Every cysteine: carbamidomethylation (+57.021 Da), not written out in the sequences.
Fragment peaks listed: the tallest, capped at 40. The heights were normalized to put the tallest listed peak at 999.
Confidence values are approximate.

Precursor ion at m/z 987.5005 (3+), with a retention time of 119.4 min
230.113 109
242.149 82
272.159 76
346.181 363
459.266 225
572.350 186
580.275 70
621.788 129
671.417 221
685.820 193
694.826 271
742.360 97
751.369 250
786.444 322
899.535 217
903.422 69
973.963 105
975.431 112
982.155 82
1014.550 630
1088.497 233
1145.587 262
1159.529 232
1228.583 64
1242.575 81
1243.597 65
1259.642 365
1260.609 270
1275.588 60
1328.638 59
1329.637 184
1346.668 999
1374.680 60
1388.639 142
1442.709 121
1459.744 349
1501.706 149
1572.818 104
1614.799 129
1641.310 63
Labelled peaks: int(TQ) 230.113 | int(LQ) 242.149 | b(3) 272.159 | y(4) 346.181 | y(5) 459.266 | y(6) 572.350 | b(11)^2+ 580.275 | b(12)-H2O^2+ 621.788 | y(7) 671.417 | b(13)-H2O^2+ 685.820 | b(13)^2+ 694.826 | b(14)-H2O^2+ 742.360 | b(14)^2+ 751.369 | y(8) 786.444 | y(9) 899.535 | b(18)^2+ 973.963 | b(9) 975.431 | y(10) 1014.550 | b(10) 1088.497 | y(11) 1145.587 | b(11) 1159.529 | b(12)-H2O 1242.575 | y(12) 1259.642 | b(12) 1260.609 | y(13)-H2O 1328.638 | y(13)-NH3 1329.637 | y(13) 1346.668 | b(13) 1388.639 | y(14)-NH3 1442.709 | y(14) 1459.744 | b(14) 1501.706 | y(15) 1572.818 | b(15) 1614.799
Proposed peptide: SALQDGCKDIATQLISNMDIDVILGGGR - high
Elemental formula: C123H210N36O44S2
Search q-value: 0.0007
Measured neutral mass: 2959.480 Da
Specificity: one end was not made by the enzyme
Stretches of unproven order: S1-L3, Q4-D9, G25-R28

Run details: Recorded for this sample: strain: C57BL/6J; material: feces; treatment: 20% casein protein diet. Proteins were proteolysed with trypsin. Instrument used: Q Exactive HF. Fragmentation used: HCD.